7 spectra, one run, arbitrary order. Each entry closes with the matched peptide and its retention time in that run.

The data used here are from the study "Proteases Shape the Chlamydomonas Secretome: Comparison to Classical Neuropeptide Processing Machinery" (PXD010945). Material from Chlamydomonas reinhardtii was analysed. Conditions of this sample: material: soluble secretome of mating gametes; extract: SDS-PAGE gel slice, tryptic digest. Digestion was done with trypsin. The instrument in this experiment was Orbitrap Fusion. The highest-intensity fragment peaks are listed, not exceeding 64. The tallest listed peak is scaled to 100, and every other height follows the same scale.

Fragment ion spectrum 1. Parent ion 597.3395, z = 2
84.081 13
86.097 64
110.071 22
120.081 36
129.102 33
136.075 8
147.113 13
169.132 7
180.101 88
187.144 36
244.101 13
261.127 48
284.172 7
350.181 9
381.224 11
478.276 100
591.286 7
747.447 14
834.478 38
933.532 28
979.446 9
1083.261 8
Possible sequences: {"LM[Oxidation]VSGVLPPHK": "99%"}
Explained peaks:
84.081  imm K-NH3
86.097  imm L/I
110.071  imm H
129.102  y1-H2O
147.113  y1
261.127  b2
284.172  y2
381.224  y3
478.276  y4
747.447  y7
834.478  y8
Eluted at 65.2 min

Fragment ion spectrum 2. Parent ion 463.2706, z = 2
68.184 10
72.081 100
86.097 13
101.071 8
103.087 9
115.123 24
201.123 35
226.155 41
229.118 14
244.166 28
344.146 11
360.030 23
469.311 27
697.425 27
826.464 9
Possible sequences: {"VEDLPKPK": "99%"}
Explained peaks:
72.081  imm V
86.097  imm L/I
201.123  a2
226.155  y2-H2O
229.118  b2
244.166  y2
344.146  b3
469.311  y4
697.425  y6
826.464  y7
Eluted at 35.3 min

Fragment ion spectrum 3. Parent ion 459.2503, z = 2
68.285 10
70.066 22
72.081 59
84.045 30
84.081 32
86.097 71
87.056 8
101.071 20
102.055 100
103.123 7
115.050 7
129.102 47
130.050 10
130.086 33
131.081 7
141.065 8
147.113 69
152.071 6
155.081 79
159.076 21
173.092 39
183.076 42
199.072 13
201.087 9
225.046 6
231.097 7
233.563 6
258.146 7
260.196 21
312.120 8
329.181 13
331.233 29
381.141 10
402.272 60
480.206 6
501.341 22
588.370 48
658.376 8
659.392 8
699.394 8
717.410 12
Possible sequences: {"EAESVAAIK": "99%"}
Explained peaks:
72.081  imm V
84.045  imm E-H2O
84.081  imm K-NH3
86.097  imm L/I
102.055  a1
129.102  y1-H2O
130.086  y1-NH3
147.113  y1
173.092  a2
183.076  b2-H2O
201.087  b2
258.146  int. SVA
260.196  y2
312.120  b3-H2O
329.181  int. SVAA
331.233  y3
402.272  y4
501.341  y5
588.370  y6
699.394  y7-H2O
717.410  y7
Eluted at 37.9 min

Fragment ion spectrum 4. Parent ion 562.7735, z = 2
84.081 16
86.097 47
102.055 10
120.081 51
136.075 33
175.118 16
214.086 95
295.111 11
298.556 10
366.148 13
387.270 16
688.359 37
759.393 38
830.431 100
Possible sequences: {"FM[Oxidation]AAGEDLVR": "99%"}
Explained peaks:
86.097  imm L/I
102.055  imm E
120.081  imm F
175.118  y1
295.111  b2
366.148  b3
387.270  y3
688.359  y6
759.393  y7
830.431  y8
Eluted at 64.5 min

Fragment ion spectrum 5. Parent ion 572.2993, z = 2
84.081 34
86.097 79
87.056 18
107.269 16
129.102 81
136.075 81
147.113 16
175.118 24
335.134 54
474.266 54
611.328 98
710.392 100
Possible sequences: {"YGNVVHLGER": "99%"}
Explained peaks:
86.097  imm L/I
87.056  imm N
136.075  imm Y
175.118  y1
335.134  b3
474.266  y4
611.328  y5
710.392  y6
Eluted at 53.2 min

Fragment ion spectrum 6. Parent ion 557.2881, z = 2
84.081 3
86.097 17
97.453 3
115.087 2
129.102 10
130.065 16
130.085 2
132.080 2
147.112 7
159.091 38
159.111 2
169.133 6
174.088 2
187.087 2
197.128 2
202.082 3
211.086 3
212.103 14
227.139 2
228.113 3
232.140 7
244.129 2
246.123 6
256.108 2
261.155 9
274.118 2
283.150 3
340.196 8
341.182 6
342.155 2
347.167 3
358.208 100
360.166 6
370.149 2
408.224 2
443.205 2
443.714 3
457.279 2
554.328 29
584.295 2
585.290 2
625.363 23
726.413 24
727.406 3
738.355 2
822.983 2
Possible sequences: {"GGSWTAPVPNK": "99%"}
Explained peaks:
84.081  imm K-NH3
129.102  y1-H2O
130.085  y1-NH3
147.112  y1
159.091  imm W
169.133  int. PV-CO
174.088  a3
197.128  int. PV
202.082  b3
212.103  int. PN
244.129  y2-NH3
246.123  int. SW-CO
256.108  int. SW-H2O
261.155  y2
274.118  int. SW
340.196  y3-H2O
341.182  y3-NH3
358.208  y3
370.149  b4-H2O
408.224  int. PVPN
457.279  y4
554.328  y5
625.363  y6
726.413  y7
738.355  b8-H2O
Eluted at 57.8 min

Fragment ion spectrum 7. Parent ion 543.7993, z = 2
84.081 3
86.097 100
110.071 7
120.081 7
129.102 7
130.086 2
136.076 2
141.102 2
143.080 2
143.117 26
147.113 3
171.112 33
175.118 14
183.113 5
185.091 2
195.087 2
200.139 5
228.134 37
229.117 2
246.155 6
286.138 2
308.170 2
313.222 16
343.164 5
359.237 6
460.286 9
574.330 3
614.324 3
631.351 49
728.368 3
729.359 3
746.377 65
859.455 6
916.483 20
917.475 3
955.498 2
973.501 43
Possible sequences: {"LGGLDGNTLAR": "99%"}
Explained peaks:
86.097  imm L/I
143.117  a2
171.112  b2
175.118  y1
200.139  a3
228.134  b3
229.117  int. LD
246.155  y2
286.138  int. GLD
359.237  y3
460.286  y4
574.330  y5
614.324  y6-NH3
631.351  y6
746.377  y7
859.455  y8
916.483  y9
955.498  y10-H2O
973.501  y10
Eluted at 62.5 min